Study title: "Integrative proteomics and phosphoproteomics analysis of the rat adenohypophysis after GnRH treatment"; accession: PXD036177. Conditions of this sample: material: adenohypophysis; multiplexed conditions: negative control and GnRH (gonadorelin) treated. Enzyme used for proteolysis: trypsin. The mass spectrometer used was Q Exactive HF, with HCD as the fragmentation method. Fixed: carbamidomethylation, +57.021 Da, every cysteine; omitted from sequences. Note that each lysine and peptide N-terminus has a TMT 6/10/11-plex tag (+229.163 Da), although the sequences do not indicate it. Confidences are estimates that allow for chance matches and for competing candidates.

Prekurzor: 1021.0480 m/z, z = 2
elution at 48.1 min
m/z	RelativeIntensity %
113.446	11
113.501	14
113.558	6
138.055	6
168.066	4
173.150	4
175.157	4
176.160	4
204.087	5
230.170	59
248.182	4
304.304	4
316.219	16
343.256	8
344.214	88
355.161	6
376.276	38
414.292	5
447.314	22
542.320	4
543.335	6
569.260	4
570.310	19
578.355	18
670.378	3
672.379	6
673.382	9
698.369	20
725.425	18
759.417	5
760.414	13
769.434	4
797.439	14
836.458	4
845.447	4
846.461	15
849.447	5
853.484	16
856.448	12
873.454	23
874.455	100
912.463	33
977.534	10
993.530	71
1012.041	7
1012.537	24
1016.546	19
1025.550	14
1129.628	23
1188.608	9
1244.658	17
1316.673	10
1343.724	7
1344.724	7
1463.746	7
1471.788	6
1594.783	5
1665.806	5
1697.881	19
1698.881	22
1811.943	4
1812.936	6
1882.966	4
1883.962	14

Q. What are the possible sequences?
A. NPEQVDLYQFMAK
Probability: 99%

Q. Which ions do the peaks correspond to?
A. b1 at 344.214; intact tag at 230.170; y1 at 376.276; b6 at 912.463; precursor-NH3^2+ at 1012.537; y7 at 1129.628; y2 at 447.314; y12 iso1 at 1698.881; b4 at 698.369; b3 at 570.310; y6 at 1016.546; y12 at 1697.881; y4 at 725.425; y3 at 578.355; y8 at 1244.658; a1 at 316.219; y5 at 853.484; b7 at 1025.550; b5 at 797.439; b9 at 1316.673; b8 at 1188.608; y9 iso1 at 1344.724; y9 at 1343.724; precursor-H2O^2+ at 1012.041; b10 at 1463.746; int(PEQ) at 355.161; y10 at 1471.788; y12^2+ at 849.447; b12 at 1665.806; b11 at 1594.783; int(PEQVD) at 569.260; y5-NH3 at 836.458; a3 at 542.320; a4 at 670.378

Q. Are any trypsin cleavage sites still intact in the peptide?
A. None present.